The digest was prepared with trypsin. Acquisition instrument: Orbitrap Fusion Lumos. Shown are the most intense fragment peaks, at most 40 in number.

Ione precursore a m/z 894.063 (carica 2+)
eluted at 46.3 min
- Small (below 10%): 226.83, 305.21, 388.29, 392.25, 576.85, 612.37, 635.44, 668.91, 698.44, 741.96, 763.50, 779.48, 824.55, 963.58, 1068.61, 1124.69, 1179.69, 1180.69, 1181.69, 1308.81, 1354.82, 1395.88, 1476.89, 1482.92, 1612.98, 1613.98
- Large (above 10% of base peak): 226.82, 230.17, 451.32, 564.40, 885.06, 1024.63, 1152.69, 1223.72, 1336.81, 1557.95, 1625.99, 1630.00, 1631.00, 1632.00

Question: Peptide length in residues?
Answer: Its length is 8 residues.

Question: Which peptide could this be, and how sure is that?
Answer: [+304.2071]-SK[+304.2071]AEQALK[+304.2071] [confident]

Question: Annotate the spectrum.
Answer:
305.21: cleaved tag
392.25: b1
451.32: y1
564.40: y2
576.85: b5++
612.37: b6++
635.44: y3
668.91: b7++
698.44: y7++
763.50: y4
824.55: b2
885.06: parent-H2O++
963.58: y6
1024.63: b4
1124.69: a5
1152.69: b5
1223.72: b6
1308.81: a7
1336.81: b7
1395.88: y7

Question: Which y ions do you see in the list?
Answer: y1, y2, y3, y4, y6 and y7.

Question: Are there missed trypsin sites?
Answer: The count is 1, after K2.